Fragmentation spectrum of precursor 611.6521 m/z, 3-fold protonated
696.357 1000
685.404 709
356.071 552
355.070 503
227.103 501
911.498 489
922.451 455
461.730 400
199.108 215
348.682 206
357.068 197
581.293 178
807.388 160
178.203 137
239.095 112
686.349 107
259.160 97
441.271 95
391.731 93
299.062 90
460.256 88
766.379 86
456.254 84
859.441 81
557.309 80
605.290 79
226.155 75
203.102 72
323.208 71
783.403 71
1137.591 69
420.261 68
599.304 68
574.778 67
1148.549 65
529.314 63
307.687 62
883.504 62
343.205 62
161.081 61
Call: KPPPPPAPEPEPPKEEP [very high]
Modified residues: none
Elemental formula: C85H129N19O26
Calculated monoisotopic mass: 1831.9356 Da
Protein match: HMA domain-containing protein (LOC112289907, A0A2K1JS71)
Protein positions: 69-85
Organism: Physcomitrium patens
Observed mass: 1831.934 Da
Order not shown by the fragments: K1-P2, P10-E11, P13-E16
Peak labels: 599.30 [y5]; 696.36 [y6]; 348.68 [y6++]; 922.45 [y8]; 461.73 [y8++]; 1148.55 [y10]; 574.78 [y10++]; 226.16 [b2]; 323.21 [b3]; 420.26 [b4]; 259.16 [b5++]; 307.69 [b6++]; 685.40 [b7]; 343.21 [b7++]; 391.73 [b8++]; 911.50 [b9]; 456.25 [b9++]; 1137.59 [b11]; 859.44 [b16++]; 227.10 [y2-H2O]; 581.29 [y5-H2O]; 807.39 [y7-H2O]; 883.50 [a9]; 460.26 [int(PPPPA)]; 557.31 [int(PPPPPA)]

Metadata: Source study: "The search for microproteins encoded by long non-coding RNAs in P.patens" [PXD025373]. The sample was sourced from Physcomitrium patens. The workflow contained no protease digestion step. Peptides were fragmented with HCD and the spectra were recorded on Q Exactive HF.